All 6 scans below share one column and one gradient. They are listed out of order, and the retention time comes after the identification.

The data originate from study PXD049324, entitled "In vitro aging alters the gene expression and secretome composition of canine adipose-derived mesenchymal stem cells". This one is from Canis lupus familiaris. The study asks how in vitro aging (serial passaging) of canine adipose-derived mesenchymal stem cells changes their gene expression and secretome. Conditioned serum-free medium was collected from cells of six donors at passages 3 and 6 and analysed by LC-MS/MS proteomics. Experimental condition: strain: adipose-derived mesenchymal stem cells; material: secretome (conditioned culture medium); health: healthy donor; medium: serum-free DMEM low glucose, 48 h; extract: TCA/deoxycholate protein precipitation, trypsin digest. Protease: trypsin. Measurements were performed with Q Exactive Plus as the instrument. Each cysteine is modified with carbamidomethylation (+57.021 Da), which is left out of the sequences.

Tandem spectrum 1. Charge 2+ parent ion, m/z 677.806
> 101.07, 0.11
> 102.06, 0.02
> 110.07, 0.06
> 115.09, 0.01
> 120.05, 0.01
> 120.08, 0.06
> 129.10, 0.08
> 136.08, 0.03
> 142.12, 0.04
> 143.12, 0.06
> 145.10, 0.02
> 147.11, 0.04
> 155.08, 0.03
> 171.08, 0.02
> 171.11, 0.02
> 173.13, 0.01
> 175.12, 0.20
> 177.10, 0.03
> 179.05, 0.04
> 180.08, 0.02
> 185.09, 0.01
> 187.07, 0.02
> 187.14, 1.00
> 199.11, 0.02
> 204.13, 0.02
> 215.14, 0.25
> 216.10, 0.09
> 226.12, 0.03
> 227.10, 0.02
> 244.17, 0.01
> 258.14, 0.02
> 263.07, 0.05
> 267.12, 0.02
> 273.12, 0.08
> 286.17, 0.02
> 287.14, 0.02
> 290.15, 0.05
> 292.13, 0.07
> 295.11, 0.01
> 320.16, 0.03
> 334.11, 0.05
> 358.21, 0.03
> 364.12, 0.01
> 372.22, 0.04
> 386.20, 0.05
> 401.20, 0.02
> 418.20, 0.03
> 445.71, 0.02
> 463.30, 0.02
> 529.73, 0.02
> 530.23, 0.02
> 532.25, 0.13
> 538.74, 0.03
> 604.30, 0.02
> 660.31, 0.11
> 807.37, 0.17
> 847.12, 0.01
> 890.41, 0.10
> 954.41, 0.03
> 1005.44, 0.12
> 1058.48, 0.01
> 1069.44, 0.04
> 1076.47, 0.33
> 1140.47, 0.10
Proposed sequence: TIADM(ox)FQNQDR
ID confidence: very strong
Peak identities:
> 101.07, 0.11 imm. Q
> 102.06, 0.02 unknown
> 110.07, 0.06 unknown
> 115.09, 0.01 unknown
> 120.05, 0.01 unknown
> 120.08, 0.06 imm. F
> 129.10, 0.08 unknown
> 136.08, 0.03 unknown
> 142.12, 0.04 unknown
> 143.12, 0.06 unknown
> 145.10, 0.02 unknown
> 147.11, 0.04 unknown
> 155.08, 0.03 unknown
> 171.08, 0.02 unknown
> 171.11, 0.02 unknown
> 173.13, 0.01 unknown
> 175.12, 0.20 y1
> 177.10, 0.03 unknown
> 179.05, 0.04 unknown
> 180.08, 0.02 unknown
> 185.09, 0.01 unknown
> 187.07, 0.02 int. AD
> 187.14, 1.00 a2
> 199.11, 0.02 unknown
> 204.13, 0.02 unknown
> 215.14, 0.25 b2
> 216.10, 0.09 unknown
> 226.12, 0.03 unknown
> 227.10, 0.02 unknown
> 244.17, 0.01 unknown
> 258.14, 0.02 unknown
> 263.07, 0.05 int. DM(ox)
> 267.12, 0.02 unknown
> 273.12, 0.08 y2-NH3
> 286.17, 0.02 b3
> 287.14, 0.02 unknown
> 290.15, 0.05 y2
> 292.13, 0.07 unknown
> 295.11, 0.01 unknown
> 320.16, 0.03 unknown
> 334.11, 0.05 int. ADM(ox)
> 358.21, 0.03 unknown
> 364.12, 0.01 unknown
> 372.22, 0.04 unknown
> 386.20, 0.05 unknown
> 401.20, 0.02 b4
> 418.20, 0.03 y3
> 445.71, 0.02 unknown
> 463.30, 0.02 unknown
> 529.73, 0.02 unknown
> 530.23, 0.02 b5-H2O
> 532.25, 0.13 y4
> 538.74, 0.03 unknown
> 604.30, 0.02 unknown
> 660.31, 0.11 y5
> 807.37, 0.17 y6
> 847.12, 0.01 unknown
> 890.41, 0.10 y7-CH4SO
> 954.41, 0.03 y7
> 1005.44, 0.12 y8-CH4SO
> 1058.48, 0.01 unknown
> 1069.44, 0.04 y8
> 1076.47, 0.33 y9-CH4SO
> 1140.47, 0.10 y9
Recorded at 28.0 min

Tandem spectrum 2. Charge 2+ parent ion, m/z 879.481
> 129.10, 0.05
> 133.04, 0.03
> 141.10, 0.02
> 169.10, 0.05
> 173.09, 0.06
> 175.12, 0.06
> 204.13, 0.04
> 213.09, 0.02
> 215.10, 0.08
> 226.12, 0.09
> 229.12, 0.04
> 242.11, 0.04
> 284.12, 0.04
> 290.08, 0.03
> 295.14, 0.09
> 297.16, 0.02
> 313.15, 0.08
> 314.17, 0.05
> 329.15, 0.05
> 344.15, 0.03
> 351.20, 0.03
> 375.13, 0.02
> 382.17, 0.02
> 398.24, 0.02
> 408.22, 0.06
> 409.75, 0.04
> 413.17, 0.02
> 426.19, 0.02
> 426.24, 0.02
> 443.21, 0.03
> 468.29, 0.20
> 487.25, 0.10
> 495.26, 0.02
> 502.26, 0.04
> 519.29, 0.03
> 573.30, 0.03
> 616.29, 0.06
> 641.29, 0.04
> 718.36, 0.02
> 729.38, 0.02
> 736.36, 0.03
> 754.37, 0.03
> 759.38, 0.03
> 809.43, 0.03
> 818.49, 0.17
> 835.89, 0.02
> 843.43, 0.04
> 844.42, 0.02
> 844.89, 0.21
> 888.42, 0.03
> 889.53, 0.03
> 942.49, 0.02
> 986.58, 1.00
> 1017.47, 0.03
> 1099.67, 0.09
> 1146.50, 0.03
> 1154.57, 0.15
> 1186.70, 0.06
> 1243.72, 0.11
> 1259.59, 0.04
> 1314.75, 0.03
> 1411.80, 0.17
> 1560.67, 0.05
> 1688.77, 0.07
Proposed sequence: ATSSPAGSIPAPGPVPPVR
ID confidence: very strong
Peak identities:
> 129.10, 0.05 unknown
> 133.04, 0.03 unknown
> 141.10, 0.02 int. PA-CO
> 169.10, 0.05 int. PA
> 173.09, 0.06 b2
> 175.12, 0.06 y1
> 204.13, 0.04 unknown
> 213.09, 0.02 unknown
> 215.10, 0.08 unknown
> 226.12, 0.09 int. PAG
> 229.12, 0.04 unknown
> 242.11, 0.04 b3-H2O
> 284.12, 0.04 unknown
> 290.08, 0.03 unknown
> 295.14, 0.09 unknown
> 297.16, 0.02 unknown
> 313.15, 0.08 int. SPAG
> 314.17, 0.05 unknown
> 329.15, 0.05 b4-H2O
> 344.15, 0.03 unknown
> 351.20, 0.03 int. PGPV
> 375.13, 0.02 unknown
> 382.17, 0.02 unknown
> 398.24, 0.02 unknown
> 408.22, 0.06 unknown
> 409.75, 0.04 unknown
> 413.17, 0.02 unknown
> 426.19, 0.02 b5-H2O
> 426.24, 0.02 int. PAGSI
> 443.21, 0.03 unknown
> 468.29, 0.20 y4
> 487.25, 0.10 unknown
> 495.26, 0.02 unknown
> 502.26, 0.04 unknown
> 519.29, 0.03 int. PAPGPV
> 573.30, 0.03 unknown
> 616.29, 0.06 unknown
> 641.29, 0.04 b8-H2O
> 718.36, 0.02 unknown
> 729.38, 0.02 unknown
> 736.36, 0.03 unknown
> 754.37, 0.03 b9-H2O
> 759.38, 0.03 unknown
> 809.43, 0.03 unknown
> 818.49, 0.17 y8
> 835.89, 0.02 unknown
> 843.43, 0.04 unknown
> 844.42, 0.02 unknown
> 844.89, 0.21 unknown
> 888.42, 0.03 unknown
> 889.53, 0.03 y9
> 942.49, 0.02 unknown
> 986.58, 1.00 y10
> 1017.47, 0.03 unknown
> 1099.67, 0.09 y11
> 1146.50, 0.03 unknown
> 1154.57, 0.15 unknown
> 1186.70, 0.06 y12
> 1243.72, 0.11 y13
> 1259.59, 0.04 unknown
> 1314.75, 0.03 y14
> 1411.80, 0.17 y15
> 1560.67, 0.05 unknown
> 1688.77, 0.07 unknown
Recorded at 36.4 min

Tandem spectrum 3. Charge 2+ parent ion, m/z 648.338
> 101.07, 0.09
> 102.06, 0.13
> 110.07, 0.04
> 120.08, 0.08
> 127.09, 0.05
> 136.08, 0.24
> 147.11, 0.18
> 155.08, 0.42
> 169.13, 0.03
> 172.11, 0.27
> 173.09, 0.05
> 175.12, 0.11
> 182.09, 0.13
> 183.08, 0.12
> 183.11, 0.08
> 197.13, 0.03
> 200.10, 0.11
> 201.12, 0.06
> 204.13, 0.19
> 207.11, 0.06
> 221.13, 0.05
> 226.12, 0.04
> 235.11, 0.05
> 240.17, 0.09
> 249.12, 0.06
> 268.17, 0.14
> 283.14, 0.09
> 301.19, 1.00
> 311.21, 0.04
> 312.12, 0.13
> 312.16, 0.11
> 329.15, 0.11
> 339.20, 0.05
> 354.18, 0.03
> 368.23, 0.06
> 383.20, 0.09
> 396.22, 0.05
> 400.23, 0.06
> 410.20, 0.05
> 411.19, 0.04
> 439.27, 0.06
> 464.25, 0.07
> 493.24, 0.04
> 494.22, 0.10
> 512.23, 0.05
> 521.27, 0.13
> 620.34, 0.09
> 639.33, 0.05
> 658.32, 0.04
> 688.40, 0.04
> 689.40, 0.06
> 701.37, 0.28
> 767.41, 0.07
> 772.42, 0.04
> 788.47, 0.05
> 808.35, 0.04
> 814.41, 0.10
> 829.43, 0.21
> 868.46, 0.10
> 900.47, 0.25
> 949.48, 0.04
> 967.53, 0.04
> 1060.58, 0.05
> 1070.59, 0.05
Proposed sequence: QAEVTFVGYPGK
ID confidence: very strong
Peak identities:
> 101.07, 0.09 a1
> 102.06, 0.13 imm. E
> 110.07, 0.04 unknown
> 120.08, 0.08 imm. F
> 127.09, 0.05 int. PG-CO
> 136.08, 0.24 imm. Y
> 147.11, 0.18 y1
> 155.08, 0.42 int. PG
> 169.13, 0.03 unknown
> 172.11, 0.27 a2
> 173.09, 0.05 unknown
> 175.12, 0.11 unknown
> 182.09, 0.13 b2-H2O
> 183.08, 0.12 b2-NH3
> 183.11, 0.08 int. VT-H2O
> 197.13, 0.03 unknown
> 200.10, 0.11 b2
> 201.12, 0.06 int. VT
> 204.13, 0.19 y2
> 207.11, 0.06 unknown
> 221.13, 0.05 int. TF-CO
> 226.12, 0.04 unknown
> 235.11, 0.05 unknown
> 240.17, 0.09 unknown
> 249.12, 0.06 int. TF
> 268.17, 0.14 unknown
> 283.14, 0.09 unknown
> 301.19, 1.00 y3
> 311.21, 0.04 unknown
> 312.12, 0.13 b3-NH3
> 312.16, 0.11 unknown
> 329.15, 0.11 b3
> 339.20, 0.05 unknown
> 354.18, 0.03 unknown
> 368.23, 0.06 unknown
> 383.20, 0.09 unknown
> 396.22, 0.05 unknown
> 400.23, 0.06 unknown
> 410.20, 0.05 b4-H2O
> 411.19, 0.04 b4-NH3
> 439.27, 0.06 unknown
> 464.25, 0.07 y4
> 493.24, 0.04 unknown
> 494.22, 0.10 unknown
> 512.23, 0.05 b5-NH3
> 521.27, 0.13 y5
> 620.34, 0.09 y6
> 639.33, 0.05 precursor-H2O++
> 658.32, 0.04 b6-H2O
> 688.40, 0.04 unknown
> 689.40, 0.06 unknown
> 701.37, 0.28 unknown
> 767.41, 0.07 y7
> 772.42, 0.04 unknown
> 788.47, 0.05 unknown
> 808.35, 0.04 unknown
> 814.41, 0.10 b8-H2O
> 829.43, 0.21 unknown
> 868.46, 0.10 y8
> 900.47, 0.25 unknown
> 949.48, 0.04 unknown
> 967.53, 0.04 y9
> 1060.58, 0.05 unknown
> 1070.59, 0.05 unknown
Recorded at 36.9 min

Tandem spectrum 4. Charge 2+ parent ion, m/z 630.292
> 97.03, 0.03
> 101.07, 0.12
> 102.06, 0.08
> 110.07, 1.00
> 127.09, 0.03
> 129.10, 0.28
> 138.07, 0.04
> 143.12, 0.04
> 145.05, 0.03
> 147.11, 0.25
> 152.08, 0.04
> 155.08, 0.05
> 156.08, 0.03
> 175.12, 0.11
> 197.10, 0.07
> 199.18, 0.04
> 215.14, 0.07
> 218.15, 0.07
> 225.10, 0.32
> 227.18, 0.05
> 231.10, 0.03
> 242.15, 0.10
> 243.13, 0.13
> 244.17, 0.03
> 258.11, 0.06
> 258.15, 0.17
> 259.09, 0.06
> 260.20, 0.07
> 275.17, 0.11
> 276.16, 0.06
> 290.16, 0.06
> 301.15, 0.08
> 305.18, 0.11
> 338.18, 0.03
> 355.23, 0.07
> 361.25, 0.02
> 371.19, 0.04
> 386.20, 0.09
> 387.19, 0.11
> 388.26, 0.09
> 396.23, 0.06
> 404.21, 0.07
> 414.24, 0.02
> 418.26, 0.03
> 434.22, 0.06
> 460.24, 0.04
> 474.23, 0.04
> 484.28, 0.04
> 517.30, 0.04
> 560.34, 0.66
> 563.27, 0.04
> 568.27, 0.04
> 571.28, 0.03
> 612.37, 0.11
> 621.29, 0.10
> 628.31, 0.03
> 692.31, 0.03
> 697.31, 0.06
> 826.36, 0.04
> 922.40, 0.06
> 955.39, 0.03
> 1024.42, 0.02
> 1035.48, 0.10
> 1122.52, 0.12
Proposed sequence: HSLTEEEESAK
ID confidence: very strong
Peak identities:
> 97.03, 0.03 unknown
> 101.07, 0.12 unknown
> 102.06, 0.08 imm. E
> 110.07, 1.00 imm. H
> 127.09, 0.03 unknown
> 129.10, 0.28 y1-H2O
> 138.07, 0.04 unknown
> 143.12, 0.04 unknown
> 145.05, 0.03 unknown
> 147.11, 0.25 y1
> 152.08, 0.04 unknown
> 155.08, 0.05 unknown
> 156.08, 0.03 unknown
> 175.12, 0.11 unknown
> 197.10, 0.07 a2
> 199.18, 0.04 unknown
> 215.14, 0.07 int. LT
> 218.15, 0.07 y2
> 225.10, 0.32 b2
> 227.18, 0.05 unknown
> 231.10, 0.03 int. TE
> 242.15, 0.10 unknown
> 243.13, 0.13 unknown
> 244.17, 0.03 unknown
> 258.11, 0.06 unknown
> 258.15, 0.17 unknown
> 259.09, 0.06 int. EE
> 260.20, 0.07 unknown
> 275.17, 0.11 unknown
> 276.16, 0.06 unknown
> 290.16, 0.06 unknown
> 301.15, 0.08 unknown
> 305.18, 0.11 y3
> 338.18, 0.03 b3
> 355.23, 0.07 unknown
> 361.25, 0.02 unknown
> 371.19, 0.04 unknown
> 386.20, 0.09 unknown
> 387.19, 0.11 unknown
> 388.26, 0.09 unknown
> 396.23, 0.06 unknown
> 404.21, 0.07 unknown
> 414.24, 0.02 unknown
> 418.26, 0.03 unknown
> 434.22, 0.06 y4
> 460.24, 0.04 unknown
> 474.23, 0.04 unknown
> 484.28, 0.04 unknown
> 517.30, 0.04 unknown
> 560.34, 0.66 unknown
> 563.27, 0.04 y5
> 568.27, 0.04 b5
> 571.28, 0.03 unknown
> 612.37, 0.11 unknown
> 621.29, 0.10 precursor-H2O++
> 628.31, 0.03 unknown
> 692.31, 0.03 y6
> 697.31, 0.06 b6
> 826.36, 0.04 b7
> 922.40, 0.06 y8
> 955.39, 0.03 b8
> 1024.42, 0.02 b9-H2O
> 1035.48, 0.10 y9
> 1122.52, 0.12 y10
Recorded at 15.1 min

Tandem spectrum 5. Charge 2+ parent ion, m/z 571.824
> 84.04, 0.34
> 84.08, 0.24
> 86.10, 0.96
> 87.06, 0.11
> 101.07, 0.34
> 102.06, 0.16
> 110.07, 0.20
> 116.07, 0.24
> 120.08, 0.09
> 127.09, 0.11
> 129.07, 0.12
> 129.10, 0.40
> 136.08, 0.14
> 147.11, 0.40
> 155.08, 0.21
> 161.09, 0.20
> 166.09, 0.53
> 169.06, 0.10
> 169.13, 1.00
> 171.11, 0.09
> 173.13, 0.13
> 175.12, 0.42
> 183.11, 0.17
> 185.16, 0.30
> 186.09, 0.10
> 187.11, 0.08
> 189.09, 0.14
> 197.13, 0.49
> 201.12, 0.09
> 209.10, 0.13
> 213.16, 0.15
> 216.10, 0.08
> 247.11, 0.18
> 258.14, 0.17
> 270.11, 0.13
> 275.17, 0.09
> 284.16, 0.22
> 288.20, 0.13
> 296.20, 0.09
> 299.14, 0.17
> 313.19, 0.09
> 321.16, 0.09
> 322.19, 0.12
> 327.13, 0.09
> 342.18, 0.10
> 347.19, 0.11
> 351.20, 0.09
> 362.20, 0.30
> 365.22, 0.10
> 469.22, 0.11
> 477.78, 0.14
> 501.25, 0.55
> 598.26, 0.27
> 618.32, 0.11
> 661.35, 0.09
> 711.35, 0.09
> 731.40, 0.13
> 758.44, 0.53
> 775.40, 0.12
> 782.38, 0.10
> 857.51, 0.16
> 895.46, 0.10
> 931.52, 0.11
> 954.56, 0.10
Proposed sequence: STPVSVPISQK
ID confidence: very strong
Peak identities:
> 84.04, 0.34 imm. Q-NH3
> 84.08, 0.24 imm. K-NH3
> 86.10, 0.96 imm. L/I
> 87.06, 0.11 unknown
> 101.07, 0.34 imm. Q
> 102.06, 0.16 unknown
> 110.07, 0.20 unknown
> 116.07, 0.24 unknown
> 120.08, 0.09 unknown
> 127.09, 0.11 unknown
> 129.07, 0.12 unknown
> 129.10, 0.40 y1-H2O
> 136.08, 0.14 unknown
> 147.11, 0.40 y1
> 155.08, 0.21 unknown
> 161.09, 0.20 a2
> 166.09, 0.53 unknown
> 169.06, 0.10 unknown
> 169.13, 1.00 unknown
> 171.11, 0.09 unknown
> 173.13, 0.13 unknown
> 175.12, 0.42 unknown
> 183.11, 0.17 unknown
> 185.16, 0.30 unknown
> 186.09, 0.10 unknown
> 187.11, 0.08 unknown
> 189.09, 0.14 b2
> 197.13, 0.49 unknown
> 201.12, 0.09 unknown
> 209.10, 0.13 unknown
> 213.16, 0.15 unknown
> 216.10, 0.08 unknown
> 247.11, 0.18 unknown
> 258.14, 0.17 a3
> 270.11, 0.13 unknown
> 275.17, 0.09 y2
> 284.16, 0.22 int. PVS
> 288.20, 0.13 unknown
> 296.20, 0.09 unknown
> 299.14, 0.17 unknown
> 313.19, 0.09 unknown
> 321.16, 0.09 unknown
> 322.19, 0.12 unknown
> 327.13, 0.09 unknown
> 342.18, 0.10 unknown
> 347.19, 0.11 unknown
> 351.20, 0.09 unknown
> 362.20, 0.30 y3
> 365.22, 0.10 unknown
> 469.22, 0.11 unknown
> 477.78, 0.14 y9++
> 501.25, 0.55 unknown
> 598.26, 0.27 unknown
> 618.32, 0.11 unknown
> 661.35, 0.09 unknown
> 711.35, 0.09 unknown
> 731.40, 0.13 unknown
> 758.44, 0.53 y7
> 775.40, 0.12 unknown
> 782.38, 0.10 unknown
> 857.51, 0.16 y8
> 895.46, 0.10 unknown
> 931.52, 0.11 unknown
> 954.56, 0.10 y9
Recorded at 26.3 min

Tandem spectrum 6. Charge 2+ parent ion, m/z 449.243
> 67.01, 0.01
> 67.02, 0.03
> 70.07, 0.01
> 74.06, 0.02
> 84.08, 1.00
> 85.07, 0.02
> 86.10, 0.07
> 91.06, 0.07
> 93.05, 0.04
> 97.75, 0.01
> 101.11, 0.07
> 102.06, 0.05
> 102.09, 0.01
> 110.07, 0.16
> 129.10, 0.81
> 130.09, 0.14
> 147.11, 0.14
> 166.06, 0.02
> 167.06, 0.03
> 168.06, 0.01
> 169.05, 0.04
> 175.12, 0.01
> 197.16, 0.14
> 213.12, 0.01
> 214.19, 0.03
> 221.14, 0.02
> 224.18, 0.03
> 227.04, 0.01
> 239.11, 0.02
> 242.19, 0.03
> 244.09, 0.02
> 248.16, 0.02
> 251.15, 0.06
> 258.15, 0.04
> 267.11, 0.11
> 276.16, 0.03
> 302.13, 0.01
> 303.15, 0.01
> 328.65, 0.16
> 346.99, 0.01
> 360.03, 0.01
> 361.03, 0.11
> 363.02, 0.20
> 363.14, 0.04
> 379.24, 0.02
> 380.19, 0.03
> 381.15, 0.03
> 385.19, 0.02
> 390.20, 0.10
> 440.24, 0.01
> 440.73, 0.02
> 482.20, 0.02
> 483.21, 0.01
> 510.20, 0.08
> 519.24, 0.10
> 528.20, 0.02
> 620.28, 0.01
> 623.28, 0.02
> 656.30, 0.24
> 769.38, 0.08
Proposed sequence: KIHENEK
ID confidence: very strong
Peak identities:
> 67.01, 0.01 unknown
> 67.02, 0.03 unknown
> 70.07, 0.01 unknown
> 74.06, 0.02 unknown
> 84.08, 1.00 imm. K-NH3
> 85.07, 0.02 unknown
> 86.10, 0.07 imm. L/I
> 91.06, 0.07 unknown
> 93.05, 0.04 unknown
> 97.75, 0.01 unknown
> 101.11, 0.07 a1
> 102.06, 0.05 imm. E
> 102.09, 0.01 unknown
> 110.07, 0.16 imm. H
> 129.10, 0.81 y1-H2O
> 130.09, 0.14 y1-NH3
> 147.11, 0.14 y1
> 166.06, 0.02 unknown
> 167.06, 0.03 unknown
> 168.06, 0.01 unknown
> 169.05, 0.04 unknown
> 175.12, 0.01 unknown
> 197.16, 0.14 unknown
> 213.12, 0.01 unknown
> 214.19, 0.03 a2
> 221.14, 0.02 unknown
> 224.18, 0.03 b2-H2O
> 227.04, 0.01 unknown
> 239.11, 0.02 unknown
> 242.19, 0.03 b2
> 244.09, 0.02 unknown
> 248.16, 0.02 unknown
> 251.15, 0.06 unknown
> 258.15, 0.04 y2-H2O
> 267.11, 0.11 unknown
> 276.16, 0.03 y2
> 302.13, 0.01 unknown
> 303.15, 0.01 b5-NH3++
> 328.65, 0.16 y5++
> 346.99, 0.01 unknown
> 360.03, 0.01 unknown
> 361.03, 0.11 unknown
> 363.02, 0.20 unknown
> 363.14, 0.04 int. HEN-H2O
> 379.24, 0.02 b3
> 380.19, 0.03 int. IHE
> 381.15, 0.03 int. HEN
> 385.19, 0.02 y6++
> 390.20, 0.10 y3
> 440.24, 0.01 unknown
> 440.73, 0.02 precursor-NH3++
> 482.20, 0.02 unknown
> 483.21, 0.01 unknown
> 510.20, 0.08 int. HENE
> 519.24, 0.10 y4
> 528.20, 0.02 unknown
> 620.28, 0.01 unknown
> 623.28, 0.02 unknown
> 656.30, 0.24 y5
> 769.38, 0.08 y6
Recorded at 10.0 min